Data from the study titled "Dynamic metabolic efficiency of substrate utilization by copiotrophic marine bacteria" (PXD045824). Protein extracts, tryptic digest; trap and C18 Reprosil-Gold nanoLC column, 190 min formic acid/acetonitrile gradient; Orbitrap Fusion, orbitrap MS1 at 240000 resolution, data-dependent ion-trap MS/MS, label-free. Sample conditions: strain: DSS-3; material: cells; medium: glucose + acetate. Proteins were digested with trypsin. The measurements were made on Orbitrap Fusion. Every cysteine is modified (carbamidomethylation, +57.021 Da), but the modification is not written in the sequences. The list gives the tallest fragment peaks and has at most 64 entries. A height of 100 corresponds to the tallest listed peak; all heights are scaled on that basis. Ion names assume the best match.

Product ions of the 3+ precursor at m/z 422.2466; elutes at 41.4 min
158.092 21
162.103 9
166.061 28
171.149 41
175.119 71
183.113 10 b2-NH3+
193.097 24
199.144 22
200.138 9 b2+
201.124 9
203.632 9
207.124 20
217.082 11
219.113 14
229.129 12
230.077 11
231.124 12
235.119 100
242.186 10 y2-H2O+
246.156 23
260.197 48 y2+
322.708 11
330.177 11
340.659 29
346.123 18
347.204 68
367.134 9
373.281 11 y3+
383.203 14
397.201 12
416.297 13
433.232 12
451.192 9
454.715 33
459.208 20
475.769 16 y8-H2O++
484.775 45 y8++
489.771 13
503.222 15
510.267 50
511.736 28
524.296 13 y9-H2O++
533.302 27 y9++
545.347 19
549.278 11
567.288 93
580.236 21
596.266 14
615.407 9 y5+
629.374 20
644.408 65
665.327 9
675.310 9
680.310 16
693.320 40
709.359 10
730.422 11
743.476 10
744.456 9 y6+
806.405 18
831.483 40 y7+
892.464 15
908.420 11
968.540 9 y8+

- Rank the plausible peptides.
  #1 AKPHSEELILK [99%]

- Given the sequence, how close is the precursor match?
  The deviation from the calculated m/z of 422.2468 is -0.6 ppm.

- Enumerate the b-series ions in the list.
  b2.

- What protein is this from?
  M23/M37 peptidase/aminotransferase, class III (SPO0791, Q5LVB1, Ruegeria pomeroyi), residues 113 to 123.

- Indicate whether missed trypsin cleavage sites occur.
  Missed cleavages: none.